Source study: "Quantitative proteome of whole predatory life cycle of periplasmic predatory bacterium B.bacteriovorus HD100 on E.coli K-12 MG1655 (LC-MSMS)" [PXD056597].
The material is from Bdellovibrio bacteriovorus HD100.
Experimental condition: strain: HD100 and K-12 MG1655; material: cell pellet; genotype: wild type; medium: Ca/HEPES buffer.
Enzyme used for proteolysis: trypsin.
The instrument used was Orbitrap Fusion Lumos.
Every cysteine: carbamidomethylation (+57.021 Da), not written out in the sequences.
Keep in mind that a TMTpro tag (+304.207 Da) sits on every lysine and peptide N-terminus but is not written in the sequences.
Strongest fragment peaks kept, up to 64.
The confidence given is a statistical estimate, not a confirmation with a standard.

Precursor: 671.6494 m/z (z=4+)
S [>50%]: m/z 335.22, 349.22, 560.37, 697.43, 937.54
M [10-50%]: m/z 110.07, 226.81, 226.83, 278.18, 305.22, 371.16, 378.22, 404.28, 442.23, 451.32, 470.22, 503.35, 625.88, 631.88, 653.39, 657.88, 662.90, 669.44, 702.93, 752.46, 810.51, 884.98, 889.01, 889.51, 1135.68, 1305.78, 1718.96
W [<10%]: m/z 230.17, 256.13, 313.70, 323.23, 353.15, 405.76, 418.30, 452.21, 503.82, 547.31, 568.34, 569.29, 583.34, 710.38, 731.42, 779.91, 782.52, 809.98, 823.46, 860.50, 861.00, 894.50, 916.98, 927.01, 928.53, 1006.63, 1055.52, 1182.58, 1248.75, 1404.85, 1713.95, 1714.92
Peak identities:
- 1006.63: y6
- 503.82: y6 2+
- 1135.68: y7 +E
- 568.34: y7 2+
- 1305.78: y9 +GI
- 653.39: y9 2+
- 1404.85: y10 +V
- 702.93: y10 2+
- 752.46: y11 2+ +V
- 809.98: y12 2+ +D
- 860.50: y13 2+ +T
- 889.01: y14 2+ +G
- 937.54: y15 2+ +P
- 404.28: b1 +V
- 503.35: b2 +V
- 560.37: b3 +G
- 697.43: b4 +H
- 349.22: b4 2+
- 810.51: b5 +I
- 405.76: b5 2+
- 928.53: y15-H2O 2+
- 669.44: a4
- 782.52: a5
- 256.13: int(PGT)
- 371.16: int(PGTD)
- 470.22: int(PGTDV)
- 569.29: int(PGTDVV)
- 110.07: H immonium
- 305.22: intact tag
- 861.00: y13 2+ isotope
- 889.51: y14 2+ isotope
Best match: VVGHIPGTDVVGIETANLKR (prob. 99%)
Mods: only the fixed ones | Calculated monoisotopic mass: 2682.5678 Da | Precursor mass error: +0.3 ppm | Intensity explained: 62% | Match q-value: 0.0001 | Taxon: Bdellovibrio bacteriovorus | Neutral mass: 2682.568 Da